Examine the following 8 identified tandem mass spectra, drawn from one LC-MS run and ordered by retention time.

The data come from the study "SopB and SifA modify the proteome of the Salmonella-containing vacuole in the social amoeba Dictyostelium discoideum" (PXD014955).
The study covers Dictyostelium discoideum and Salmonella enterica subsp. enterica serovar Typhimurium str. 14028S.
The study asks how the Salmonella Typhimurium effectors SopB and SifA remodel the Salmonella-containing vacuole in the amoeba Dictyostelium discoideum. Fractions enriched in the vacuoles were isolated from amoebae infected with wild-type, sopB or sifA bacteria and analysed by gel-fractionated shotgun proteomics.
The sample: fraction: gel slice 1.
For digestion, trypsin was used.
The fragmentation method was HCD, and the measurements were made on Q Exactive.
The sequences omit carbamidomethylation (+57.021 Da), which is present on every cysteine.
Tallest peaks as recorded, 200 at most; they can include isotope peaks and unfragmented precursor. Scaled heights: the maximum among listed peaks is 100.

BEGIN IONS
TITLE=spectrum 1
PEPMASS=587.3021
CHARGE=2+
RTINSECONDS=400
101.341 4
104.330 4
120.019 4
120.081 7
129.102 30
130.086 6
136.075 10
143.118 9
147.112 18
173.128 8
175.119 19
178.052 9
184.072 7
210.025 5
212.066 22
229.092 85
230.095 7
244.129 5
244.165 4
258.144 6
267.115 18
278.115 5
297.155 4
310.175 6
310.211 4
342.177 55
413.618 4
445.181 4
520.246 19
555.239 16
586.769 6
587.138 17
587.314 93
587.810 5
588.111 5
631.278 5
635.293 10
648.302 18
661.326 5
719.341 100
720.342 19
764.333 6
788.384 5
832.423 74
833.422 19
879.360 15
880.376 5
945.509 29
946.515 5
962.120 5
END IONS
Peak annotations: 175.119 -> y1 +R, 520.246 -> y5, 648.302 -> y6 +Q, 719.341 -> y7 +A, 832.423 -> y8 +L, 945.509 -> y9 +L, 229.092 -> b2 +NN, 342.177 -> b3 +L, 631.278 -> y6-NH3, 212.066 -> b2-NH3, 230.095 -> b2 isotope, 720.342 -> y7 isotope, 833.422 -> y8 isotope, 946.515 -> y9 isotope
Putative peptide: NNLLAQSNSGR, probability 0.99

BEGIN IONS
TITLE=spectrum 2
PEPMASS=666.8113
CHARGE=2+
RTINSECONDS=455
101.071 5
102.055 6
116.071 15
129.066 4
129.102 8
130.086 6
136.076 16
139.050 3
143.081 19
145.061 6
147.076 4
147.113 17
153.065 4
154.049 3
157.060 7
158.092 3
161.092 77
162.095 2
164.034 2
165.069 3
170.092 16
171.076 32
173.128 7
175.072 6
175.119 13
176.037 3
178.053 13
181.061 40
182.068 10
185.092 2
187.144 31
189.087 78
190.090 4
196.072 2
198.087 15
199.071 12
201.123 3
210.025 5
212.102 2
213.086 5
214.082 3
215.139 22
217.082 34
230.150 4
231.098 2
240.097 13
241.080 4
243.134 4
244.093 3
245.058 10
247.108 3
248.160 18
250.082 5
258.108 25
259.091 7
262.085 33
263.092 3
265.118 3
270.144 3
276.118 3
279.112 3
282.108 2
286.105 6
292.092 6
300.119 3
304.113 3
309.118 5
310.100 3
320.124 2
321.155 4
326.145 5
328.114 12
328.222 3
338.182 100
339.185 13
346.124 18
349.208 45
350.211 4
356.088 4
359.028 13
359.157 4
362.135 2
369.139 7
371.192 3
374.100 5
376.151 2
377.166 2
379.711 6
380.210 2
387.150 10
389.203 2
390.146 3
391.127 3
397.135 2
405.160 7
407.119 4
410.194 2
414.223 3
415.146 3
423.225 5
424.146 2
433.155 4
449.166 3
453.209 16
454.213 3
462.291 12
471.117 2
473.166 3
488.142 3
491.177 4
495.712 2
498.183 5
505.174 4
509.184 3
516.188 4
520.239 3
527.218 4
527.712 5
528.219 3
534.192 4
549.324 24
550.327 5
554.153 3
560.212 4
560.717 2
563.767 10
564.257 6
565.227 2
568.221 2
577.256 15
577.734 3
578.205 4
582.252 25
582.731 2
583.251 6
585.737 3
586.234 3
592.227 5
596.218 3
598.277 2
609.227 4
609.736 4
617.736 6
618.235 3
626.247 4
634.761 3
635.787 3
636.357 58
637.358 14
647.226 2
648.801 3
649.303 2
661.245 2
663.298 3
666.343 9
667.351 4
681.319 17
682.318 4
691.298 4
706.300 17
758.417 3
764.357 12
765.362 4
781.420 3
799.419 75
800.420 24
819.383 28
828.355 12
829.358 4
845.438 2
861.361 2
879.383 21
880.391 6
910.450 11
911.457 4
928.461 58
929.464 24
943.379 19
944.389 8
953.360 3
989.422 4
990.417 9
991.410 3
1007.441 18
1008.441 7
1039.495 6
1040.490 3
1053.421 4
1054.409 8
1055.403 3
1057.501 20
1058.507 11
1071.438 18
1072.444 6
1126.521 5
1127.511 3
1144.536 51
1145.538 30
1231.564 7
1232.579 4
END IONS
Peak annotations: 147.113 -> y1 +K, 248.160 -> y2 +T, 349.208 -> y3 +T, 462.291 -> y4 +I, 549.324 -> y5 +S, 636.357 -> y6 +S, 799.419 -> y7 +Y, 928.461 -> y8 +E, 1057.501 -> y9 +E, 1144.536 -> y10 +S, 1231.564 -> y11 +S, 189.087 -> b2 +TS, 276.118 -> b3 +S, 405.160 -> b4 +E, 129.102 -> y1-H2O, 130.086 -> y1-NH3, 230.150 -> y2-H2O, 910.450 -> y8-H2O, 1039.495 -> y9-H2O, 1126.521 -> y10-H2O, 563.767 -> y10-H2O^2, 564.257 -> y10-NH3^2, 171.076 -> b2-H2O, 258.108 -> b3-H2O, 387.150 -> b4-H2O, 516.188 -> b5-H2O, 161.092 -> a2, 377.166 -> a4, 147.076 -> int(SS-CO), 157.060 -> int(SS-H2O), 173.128 -> int(SI-CO), 175.072 -> int(SS), 187.144 -> int(IT-CO), 199.071 -> int(SE-H2O), 201.123 -> int(SI), 215.139 -> int(IT), 217.082 -> int(SE), 231.098 -> int(EE-CO), 241.080 -> int(EE-H2O), 259.091 -> int(EE), 286.105 -> int(SSE-H2O), 304.113 -> int(SSE), 328.114 -> int(SEE-H2O), 346.124 -> int(SEE), 389.203 -> int(SSIT), 433.155 -> int(SSEE), 509.184 -> int(SEEY), 102.055 -> immonium E, 136.076 -> immonium Y, 162.095 -> a2 isotope, 190.090 -> b2 isotope, 350.211 -> y3 isotope, 550.327 -> y5 isotope, 637.358 -> y6 isotope, 800.420 -> y7 isotope, 911.457 -> y8-H2O isotope, 929.464 -> y8 isotope, 1040.490 -> y9-H2O isotope, 1058.507 -> y9 isotope, 1145.538 -> y10 isotope
Putative peptide: TSSEEYSSITTK, probability 0.99

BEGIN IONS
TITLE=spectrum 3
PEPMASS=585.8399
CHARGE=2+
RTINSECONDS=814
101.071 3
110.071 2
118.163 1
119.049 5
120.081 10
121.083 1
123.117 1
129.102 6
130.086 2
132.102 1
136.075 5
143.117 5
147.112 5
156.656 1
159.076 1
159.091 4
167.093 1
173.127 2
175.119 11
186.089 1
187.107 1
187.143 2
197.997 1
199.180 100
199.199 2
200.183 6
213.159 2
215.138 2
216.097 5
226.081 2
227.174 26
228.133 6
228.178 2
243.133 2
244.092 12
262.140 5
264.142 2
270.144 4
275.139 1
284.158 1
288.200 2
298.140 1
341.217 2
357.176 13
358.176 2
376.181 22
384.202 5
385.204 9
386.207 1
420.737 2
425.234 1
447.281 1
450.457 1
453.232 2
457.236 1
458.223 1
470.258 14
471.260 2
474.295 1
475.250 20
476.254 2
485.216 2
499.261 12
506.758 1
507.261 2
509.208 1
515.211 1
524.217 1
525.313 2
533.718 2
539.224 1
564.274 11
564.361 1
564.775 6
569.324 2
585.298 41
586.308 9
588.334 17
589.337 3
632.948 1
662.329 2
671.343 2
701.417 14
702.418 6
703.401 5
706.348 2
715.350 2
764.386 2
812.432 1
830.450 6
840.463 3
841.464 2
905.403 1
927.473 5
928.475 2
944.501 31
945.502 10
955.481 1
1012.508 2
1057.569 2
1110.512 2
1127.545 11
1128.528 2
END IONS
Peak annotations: 147.112 -> y1 +K, 262.140 -> y2 +D, 376.181 -> y3 +N, 475.250 -> y4 +V, 588.334 -> y5 +L, 701.417 -> y6 +L, 830.450 -> y7 +E, 944.501 -> y8 +N, 227.174 -> b2 +LI, 341.217 -> b3 +N, 470.258 -> b4 +E, 129.102 -> y1-H2O, 130.086 -> y1-NH3, 457.236 -> y4-H2O, 458.223 -> y4-NH3, 927.473 -> y8-NH3, 453.232 -> b4-NH3, 199.180 -> a2, 213.159 -> int(LV), 215.138 -> int(EL-CO), 216.097 -> int(NE-CO), 226.081 -> int(NE-H2O), 228.133 -> int(IN), 243.133 -> int(EL), 244.092 -> int(NE), 357.176 -> int(INE), 200.183 -> a2 isotope, 228.178 -> b2 isotope, 358.176 -> int(INE) isotope, 471.260 -> b4 isotope, 476.254 -> y4 isotope, 589.337 -> y5 isotope, 702.418 -> y6 isotope, 928.475 -> y8-NH3 isotope, 945.502 -> y8 isotope
Putative peptide: LINELLVNDK, probability 0.99

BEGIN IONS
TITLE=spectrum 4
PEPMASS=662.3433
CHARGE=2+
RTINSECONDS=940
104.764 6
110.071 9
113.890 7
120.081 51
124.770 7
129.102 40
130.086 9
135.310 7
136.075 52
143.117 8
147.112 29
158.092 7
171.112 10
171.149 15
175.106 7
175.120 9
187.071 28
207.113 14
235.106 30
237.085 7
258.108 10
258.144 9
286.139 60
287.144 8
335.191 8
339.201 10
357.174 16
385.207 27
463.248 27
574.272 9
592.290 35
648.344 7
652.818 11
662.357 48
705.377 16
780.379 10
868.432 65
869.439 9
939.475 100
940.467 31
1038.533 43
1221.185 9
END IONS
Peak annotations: 147.112 -> y1 +K, 335.191 -> y3 +ST, 463.248 -> y4 +Q, 592.290 -> y5 +E, 705.377 -> y6 +L, 868.432 -> y7 +Y, 939.475 -> y8 +A, 1038.533 -> y9 +V, 187.071 -> b2 +AD, 286.139 -> b3 +V, 385.207 -> b4 +V, 129.102 -> y1-H2O, 130.086 -> y1-NH3, 574.272 -> y5-H2O, 258.144 -> a3, 143.117 -> int(VA-CO), 171.112 -> int(VA), 207.113 -> int(AY-CO), 235.106 -> int(AY), 258.108 -> int(EQ), 136.075 -> immonium Y, 287.144 -> b3 isotope, 869.439 -> y7 isotope
Putative peptide: ADVVAYLEQSTK, probability 0.99

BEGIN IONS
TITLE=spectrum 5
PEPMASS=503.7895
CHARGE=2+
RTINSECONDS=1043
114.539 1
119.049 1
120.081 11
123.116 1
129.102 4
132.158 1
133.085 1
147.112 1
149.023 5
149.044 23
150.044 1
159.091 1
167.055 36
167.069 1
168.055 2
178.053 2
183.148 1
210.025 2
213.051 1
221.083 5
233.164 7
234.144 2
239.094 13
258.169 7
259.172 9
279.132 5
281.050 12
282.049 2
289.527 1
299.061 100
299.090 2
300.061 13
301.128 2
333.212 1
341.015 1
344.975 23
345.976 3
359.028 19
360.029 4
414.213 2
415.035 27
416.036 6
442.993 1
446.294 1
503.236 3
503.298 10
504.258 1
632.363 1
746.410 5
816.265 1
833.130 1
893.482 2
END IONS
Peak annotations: 147.112 -> y1 +K, 234.144 -> y2 +S, 333.212 -> y3 +V, 446.294 -> y4 +L, 632.363 -> y5 +W, 746.410 -> y6 +N, 893.482 -> y7 +F, 129.102 -> y1-H2O, 233.164 -> a2, 120.081 -> immonium F, 159.091 -> immonium W
Putative peptide: LFNWLVSK, probability 0.90

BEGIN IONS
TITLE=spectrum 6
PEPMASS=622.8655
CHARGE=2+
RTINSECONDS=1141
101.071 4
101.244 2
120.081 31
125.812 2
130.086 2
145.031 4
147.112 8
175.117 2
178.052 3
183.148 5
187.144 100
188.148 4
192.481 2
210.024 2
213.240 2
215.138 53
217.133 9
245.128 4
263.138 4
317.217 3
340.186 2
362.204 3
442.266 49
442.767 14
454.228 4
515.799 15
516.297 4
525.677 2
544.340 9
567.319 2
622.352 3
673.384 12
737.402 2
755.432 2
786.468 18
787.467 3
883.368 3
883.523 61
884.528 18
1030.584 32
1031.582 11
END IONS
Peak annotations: 147.112 -> y1 +K, 317.217 -> y3 +GI, 544.340 -> y5 +NL, 673.384 -> y6 +E, 786.468 -> y7 +L, 883.523 -> y8 +P, 442.266 -> y8^2, 1030.584 -> y9 +F, 515.799 -> y9^2, 215.138 -> b2 +TI, 362.204 -> b3 +F, 130.086 -> y1-NH3, 187.144 -> a2, 217.133 -> int(FP-CO), 245.128 -> int(FP), 340.186 -> int(PLE), 454.228 -> int(PLEN), 120.081 -> immonium F, 188.148 -> a2 isotope, 442.767 -> y8^2 isotope, 516.297 -> y9^2 isotope, 787.467 -> y7 isotope, 884.528 -> y8 isotope, 1031.582 -> y9 isotope
Putative peptide: TIFPLENLGIK, probability 0.99

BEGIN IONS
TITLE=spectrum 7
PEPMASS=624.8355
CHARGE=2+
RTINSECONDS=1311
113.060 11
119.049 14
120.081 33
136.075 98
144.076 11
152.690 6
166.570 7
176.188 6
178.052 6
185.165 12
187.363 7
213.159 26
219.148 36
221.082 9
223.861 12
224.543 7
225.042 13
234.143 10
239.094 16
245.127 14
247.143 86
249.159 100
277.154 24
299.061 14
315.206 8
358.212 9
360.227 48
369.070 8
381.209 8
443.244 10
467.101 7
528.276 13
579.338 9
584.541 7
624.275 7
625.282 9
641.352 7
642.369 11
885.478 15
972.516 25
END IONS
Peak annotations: 234.143 -> y2 +SK, 381.209 -> y3 +F, 528.276 -> y4 +F, 885.478 -> y7 +PFI, 443.244 -> y7^2, 972.516 -> y8 +S, 277.154 -> b2 +YL, 249.159 -> a2, 245.127 -> int(PF), 358.212 -> int(PFI), 120.081 -> immonium F, 136.075 -> immonium Y
Putative peptide: YLSPFIFFSK, probability 0.98

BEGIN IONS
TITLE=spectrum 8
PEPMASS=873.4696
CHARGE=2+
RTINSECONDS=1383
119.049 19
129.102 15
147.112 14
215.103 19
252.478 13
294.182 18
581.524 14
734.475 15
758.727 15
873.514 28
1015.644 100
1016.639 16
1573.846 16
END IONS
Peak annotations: 147.112 -> y1 +K, 294.182 -> y2 +F, 734.475 -> y6, 1015.644 -> y9 +PLA, 215.103 -> b2 +VD, 129.102 -> y1-H2O, 1016.639 -> y9 isotope
Putative peptide: VDEDGNTPLAITLLFK, probability 0.90